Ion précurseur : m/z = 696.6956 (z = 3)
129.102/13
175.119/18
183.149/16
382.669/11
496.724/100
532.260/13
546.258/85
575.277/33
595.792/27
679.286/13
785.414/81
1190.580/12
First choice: ERPEHDIDVVIPIPDTSR
Match probability: 0.90
Theoretical neutral mass: 2087.0647 Da; Precursor mass error: +0.1 ppm; Explained intensity: 87%; Backbone bonds with an ion: 7 of 17; Observed mass: 2087.065 Da; Order taken from the database: E1-D6, I7-D8, P12-I13, P14-S17
Annotated peaks: 175.12: y1, 575.28: y5, 785.41: y7, 382.67: b6++, 496.72: b8++, 546.26: b9++, 1190.58: b10, 595.79: b10++

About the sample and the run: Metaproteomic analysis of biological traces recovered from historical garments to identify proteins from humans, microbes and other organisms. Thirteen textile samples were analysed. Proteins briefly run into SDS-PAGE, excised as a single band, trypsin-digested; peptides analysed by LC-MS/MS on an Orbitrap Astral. Sample details: material: biological traces on historical clothing; extract: SDS-PAGE single band, trypsin digest. Digested with trypsin. The instrument used was Orbitrap Astral.